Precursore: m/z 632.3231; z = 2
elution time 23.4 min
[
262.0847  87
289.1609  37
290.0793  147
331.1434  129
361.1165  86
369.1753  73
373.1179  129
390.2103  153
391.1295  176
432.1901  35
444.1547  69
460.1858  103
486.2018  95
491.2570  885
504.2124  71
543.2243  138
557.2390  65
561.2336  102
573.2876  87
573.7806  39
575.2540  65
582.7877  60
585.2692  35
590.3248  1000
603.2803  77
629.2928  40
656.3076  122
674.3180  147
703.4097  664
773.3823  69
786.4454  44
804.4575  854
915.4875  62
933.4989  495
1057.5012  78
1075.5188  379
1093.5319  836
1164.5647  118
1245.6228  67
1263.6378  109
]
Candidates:
1. VAC(cam)ETLVTTNR (99%)
Bonds covered: 9 of 10; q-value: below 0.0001; Protein: Methionine adenosyltransferase (metK, A0A0H3C5U2); Location: 42-52
Peak identities:
[
262.0847  87 int. C(cam)E-28
289.1609  37 y(2)
290.0793  147 int. C(cam)E
331.1434  129 b(3)
361.1165  86 int. AC(cam)E
369.1753  73 ?
373.1179  129 int. C(cam)ET-18
390.2103  153 y(3)
391.1295  176 int. C(cam)ET
432.1901  35 a(4)
444.1547  69 ?
460.1858  103 b(4)
486.2018  95 ?
491.2570  885 y(4)
504.2124  71 int. C(cam)ETL
543.2243  138 b(5)-18
557.2390  65 ?
561.2336  102 b(5)
573.2876  87 ?
573.7806  39 y(10)-18(2+)
575.2540  65 ?
582.7877  60 y(10)(2+)
585.2692  35 ?
590.3248  1000 y(5)
603.2803  77 ?
629.2928  40 ?
656.3076  122 b(6)-18
674.3180  147 b(6)
703.4097  664 y(6)
773.3823  69 b(7)
786.4454  44 y(7)-18
804.4575  854 y(7)
915.4875  62 y(8)-18
933.4989  495 y(8)
1057.5012  78 ?
1075.5188  379 y(9)-18
1093.5319  836 y(9)
1164.5647  118 y(10)
1245.6228  67 ?
1263.6378  109 p
]

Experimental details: The analysed material came from Caulobacter vibrioides NA1000. The study examines how Caulobacter vibrioides delivers copper to its aa3-type and cbb3-type cytochrome c oxidases, including the roles of the FixI ATPase, the PccA chaperone, CtaG and the outer membrane receptor TccA. Label-free proteomics compared whole-cell proteomes of wild type and Cu-trafficking or oxidase mutants, and of cells grown aerobically or microaerobically in PYE medium. Peptides were produced with trypsin as the protease. Note that the instrument was timsTOF Pro.